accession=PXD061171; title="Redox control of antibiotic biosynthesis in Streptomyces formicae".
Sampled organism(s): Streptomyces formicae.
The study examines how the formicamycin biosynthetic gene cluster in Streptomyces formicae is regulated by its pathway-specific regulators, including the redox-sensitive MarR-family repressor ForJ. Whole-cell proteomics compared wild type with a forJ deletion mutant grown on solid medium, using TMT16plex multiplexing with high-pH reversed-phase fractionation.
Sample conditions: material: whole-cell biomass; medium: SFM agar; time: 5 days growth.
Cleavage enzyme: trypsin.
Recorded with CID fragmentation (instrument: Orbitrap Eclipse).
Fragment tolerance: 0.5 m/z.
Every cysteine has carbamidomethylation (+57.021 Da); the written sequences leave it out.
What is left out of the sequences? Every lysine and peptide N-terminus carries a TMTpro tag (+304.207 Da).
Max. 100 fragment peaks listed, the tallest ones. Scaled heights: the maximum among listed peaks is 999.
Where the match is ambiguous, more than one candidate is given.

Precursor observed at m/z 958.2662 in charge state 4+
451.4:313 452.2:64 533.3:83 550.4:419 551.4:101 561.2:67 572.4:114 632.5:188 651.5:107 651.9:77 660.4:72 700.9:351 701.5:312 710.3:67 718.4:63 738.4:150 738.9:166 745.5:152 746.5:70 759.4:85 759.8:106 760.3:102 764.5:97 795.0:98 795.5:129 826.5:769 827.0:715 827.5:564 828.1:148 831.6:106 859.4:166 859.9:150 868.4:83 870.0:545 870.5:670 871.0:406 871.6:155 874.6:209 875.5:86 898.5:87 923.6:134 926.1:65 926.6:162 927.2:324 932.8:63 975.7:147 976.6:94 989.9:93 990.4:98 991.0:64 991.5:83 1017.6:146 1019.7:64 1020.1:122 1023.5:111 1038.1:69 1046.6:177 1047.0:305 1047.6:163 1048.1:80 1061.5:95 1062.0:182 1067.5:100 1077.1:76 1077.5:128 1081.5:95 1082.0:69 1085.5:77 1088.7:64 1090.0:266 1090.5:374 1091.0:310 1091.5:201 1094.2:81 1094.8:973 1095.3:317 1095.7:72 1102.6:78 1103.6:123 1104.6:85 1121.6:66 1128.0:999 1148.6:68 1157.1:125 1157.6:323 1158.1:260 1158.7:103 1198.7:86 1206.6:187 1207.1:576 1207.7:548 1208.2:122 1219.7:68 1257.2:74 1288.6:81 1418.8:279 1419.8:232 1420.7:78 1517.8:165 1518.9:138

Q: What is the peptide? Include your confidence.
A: DIVLETGADTVVCDGELSPGQLIHLEDVVK, confident

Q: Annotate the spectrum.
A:
y1: 451.4
y1 13C: 452.2
b2: 533.3
y2: 550.4
y2 13C: 551.4
y7^2+: 572.4
b3: 632.5
b4: 745.5
y4: 764.5
y12^2+: 826.5
y13^2+: 870.0
b5: 874.6
b5 13C: 875.5
y14^2+: 926.6
b6: 975.7
b6 13C: 976.6
y16^2+: 1019.7
b17^2+: 1047.0
y17^2+: 1077.5
b8-H2O: 1085.5
b18^2+: 1090.5
b8: 1103.6
b8 13C: 1104.6
y18^2+: 1157.6
b20-H2O^2+: 1158.1
y19^2+: 1207.1
b11: 1418.8
b11 13C: 1419.8
b12: 1517.8
b12 13C: 1518.9

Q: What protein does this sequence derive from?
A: GTPase HflX (hflX, A0A291QGV2), residues 140 to 169.

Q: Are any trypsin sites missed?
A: It has none.

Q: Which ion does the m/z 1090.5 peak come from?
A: Ion b18^2+ is the peak at m/z 1090.5: the first 18 residues (DIVLETGADTVVCDGELS), charge 2+.